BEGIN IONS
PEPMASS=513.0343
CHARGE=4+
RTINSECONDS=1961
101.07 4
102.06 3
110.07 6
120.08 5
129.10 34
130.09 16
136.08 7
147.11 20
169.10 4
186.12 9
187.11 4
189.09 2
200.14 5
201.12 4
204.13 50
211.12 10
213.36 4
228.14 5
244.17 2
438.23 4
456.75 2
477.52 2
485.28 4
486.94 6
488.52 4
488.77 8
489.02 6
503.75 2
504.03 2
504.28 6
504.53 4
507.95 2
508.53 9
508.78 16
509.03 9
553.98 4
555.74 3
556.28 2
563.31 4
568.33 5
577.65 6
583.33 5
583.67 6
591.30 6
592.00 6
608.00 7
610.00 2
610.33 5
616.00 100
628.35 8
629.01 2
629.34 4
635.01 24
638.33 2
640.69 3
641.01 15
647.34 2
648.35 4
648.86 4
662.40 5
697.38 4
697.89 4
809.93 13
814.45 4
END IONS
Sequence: ARPHEGARPLRAVFTADGK - 90%
Modified residues: none
Chemical formula: C89H145N31O25
Calculated mass: 2048.1028 Da
Precursor error: +2.6 ppm
Protein match: Coronin-6 (Coro6, Q920M5)
Taxon: Mus musculus
Fragment assignments: 616.00: b17+++, 204.13: y2, 129.10: y1-H2O, 635.01: b18+++, 147.11: y1, 508.78: p-NH3++++, 130.09: y1-NH3, 211.12: b2-NH3, 509.03: p-NH3++++ isotope, 508.53: p-H2O++++, 186.12: y2-H2O, 608.00: y17+++, 577.65: b16+++, 486.94: y14+++, 110.07: immonium H, 591.30: b5, 228.14: b2, 120.08: immonium F, 553.98: b15+++, 563.31: a5, 697.89: b13-NH3++, 438.23: b8++, 648.35: b12-NH3++, 187.11: y2-NH3, 102.06: immonium E

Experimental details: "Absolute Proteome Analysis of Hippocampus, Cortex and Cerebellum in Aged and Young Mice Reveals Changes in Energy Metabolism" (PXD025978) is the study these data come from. Sample source (organism): Mus musculus. Recorded for this sample: strain: C57BL/10J; extract: SDS lysate, MED FASP LysC and trypsin digest. Enzyme: trypsin. The peptide ions were fragmented by HCD; the mass spectrometer was Q Exactive HF.